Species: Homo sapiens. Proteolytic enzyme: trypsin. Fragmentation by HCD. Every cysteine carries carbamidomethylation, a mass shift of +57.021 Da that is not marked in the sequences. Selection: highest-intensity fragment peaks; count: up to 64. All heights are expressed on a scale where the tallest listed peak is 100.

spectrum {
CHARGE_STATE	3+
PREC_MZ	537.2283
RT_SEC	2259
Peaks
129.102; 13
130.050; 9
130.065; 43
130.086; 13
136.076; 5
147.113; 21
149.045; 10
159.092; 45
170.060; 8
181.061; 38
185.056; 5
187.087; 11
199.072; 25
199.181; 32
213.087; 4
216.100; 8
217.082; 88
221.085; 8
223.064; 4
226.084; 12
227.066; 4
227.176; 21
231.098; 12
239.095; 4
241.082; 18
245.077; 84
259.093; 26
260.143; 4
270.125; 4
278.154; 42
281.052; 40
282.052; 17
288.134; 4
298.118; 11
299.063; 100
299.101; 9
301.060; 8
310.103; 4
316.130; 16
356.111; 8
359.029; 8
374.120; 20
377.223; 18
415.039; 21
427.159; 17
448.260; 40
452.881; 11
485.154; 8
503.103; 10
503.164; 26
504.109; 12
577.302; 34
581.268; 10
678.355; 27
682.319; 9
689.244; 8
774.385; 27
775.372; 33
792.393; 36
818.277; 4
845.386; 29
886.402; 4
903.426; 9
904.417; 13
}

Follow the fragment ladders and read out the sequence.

The uncharged mass of the precursor at m/z 537.2283 (3+) is 1608.663 Da.

y ions: C-terminus first, starting mass water plus a proton (19.018):
y1 147.113: +128.095 = K
y2 278.154: +131.041 = M
y3 377.223: +99.069 = V
y4 448.260: +71.037 = A
y5 577.302: +129.042 = E
y6 678.355: +101.053 = T
y7 792.393: +114.038 = N
Last y ion to MH+: 817.28 = a gap that this step does not resolve

Beginning at a proton (1.007), read the b ions from the N-terminus:
b2 245.077: +244.070 = maybe D + E, or M(+15.99) + P; order not shown
b3 374.120: +129.043 = E
b4 503.164: +129.044 = E
b5 689.244: +186.080 = W

From b 689.244, y 792.393 and the neutral mass: 129.04 = E

What the steps support is [244.070]EEWENTEAVMK; they leave the rest open.

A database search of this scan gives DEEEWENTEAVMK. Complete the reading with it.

- DE: calculated 244.070, observed 244.070
Its calculated mass is 1608.661 Da, and the precursor gives 1608.663.

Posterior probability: 99%
Identified fragments:
ion	m/z
y1-H2O	129.102
y1-NH3	130.086
y1	147.113
immonium W	159.092
TE-H2O internal	213.087
NT internal	216.100
a2	217.082
b2-H2O	227.066
TE internal	231.098
EE-H2O internal	241.082
b2	245.077
EE internal	259.093
y2-H2O	260.143
y2	278.154
EW-CO internal	288.134
EW-H2O internal	298.118
EW internal	316.130
b3-H2O	356.111
b3	374.120
y3	377.223
y4	448.260
b4-H2O	485.154
b4	503.164
y5	577.302
y6	678.355
b5	689.244
y7-H2O	774.385
y7-NH3	775.372
y7	792.393
y8-H2O	903.426
y8-NH3	904.417